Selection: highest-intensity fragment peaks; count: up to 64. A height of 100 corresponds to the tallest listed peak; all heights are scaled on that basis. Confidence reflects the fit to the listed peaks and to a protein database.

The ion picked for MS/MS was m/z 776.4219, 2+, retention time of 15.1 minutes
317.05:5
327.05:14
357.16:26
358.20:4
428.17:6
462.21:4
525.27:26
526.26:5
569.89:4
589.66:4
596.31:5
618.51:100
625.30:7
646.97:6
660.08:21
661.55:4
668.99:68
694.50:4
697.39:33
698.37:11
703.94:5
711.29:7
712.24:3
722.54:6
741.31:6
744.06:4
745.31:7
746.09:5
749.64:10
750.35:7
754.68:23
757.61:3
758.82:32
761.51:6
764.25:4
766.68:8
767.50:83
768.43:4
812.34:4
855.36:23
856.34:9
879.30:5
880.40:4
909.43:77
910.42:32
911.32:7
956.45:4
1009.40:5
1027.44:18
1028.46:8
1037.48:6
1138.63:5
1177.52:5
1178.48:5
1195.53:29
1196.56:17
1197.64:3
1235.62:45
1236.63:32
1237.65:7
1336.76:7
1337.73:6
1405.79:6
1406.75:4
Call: SQTPTKPDTAPAPLK (0.99)
Error: -0.8 ppm
Matched intensity: 78%
Cleavages seen: 12 of 14
Measured neutral mass: 1550.829 Da
Residues the ladder does not order: S1-Q2, P13-L14
Identified fragments:
m/z 317.05: b3
m/z 357.16: y3
m/z 358.20: y3 isotope
m/z 428.17: y4
m/z 525.27: y5
m/z 526.26: y5 isotope
m/z 569.89: y11^2+
m/z 596.31: y6
m/z 618.51: y12^2+
m/z 625.30: b6-18
m/z 660.08: y13-18^2+
m/z 668.99: y13^2+
m/z 697.39: y7
m/z 698.37: y7 isotope
m/z 767.50: precursor-18^2+
m/z 812.34: y8
m/z 855.36: b8
m/z 856.34: b8 isotope
m/z 909.43: y9
m/z 910.42: y9 isotope
m/z 956.45: b9
m/z 1009.40: b10-18
m/z 1027.44: b10
m/z 1028.46: b10 isotope
m/z 1037.48: y10
m/z 1138.63: y11
m/z 1177.52: b12-18
m/z 1195.53: b12
m/z 1196.56: b12 isotope
m/z 1235.62: y12
m/z 1236.63: y12 isotope
m/z 1336.76: y13
m/z 1337.73: y13 isotope
m/z 1405.79: b14
m/z 1406.75: b14 isotope

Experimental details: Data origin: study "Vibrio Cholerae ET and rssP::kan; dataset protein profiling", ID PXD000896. Derived from Vibrio cholerae. Pooled culture supernatants (20 µg protein) run on 10% Bis-Tris gel, cut into ten segments, reduced, alkylated, trypsin-digested; nanoLC-MS/MS on NanoAcquity with LTQ Orbitrap Velos, data-dependent top-15 acquisition. Protease: trypsin. Instrument used: LTQ Orbitrap Velos. Fragment tolerance: 0.5 m/z.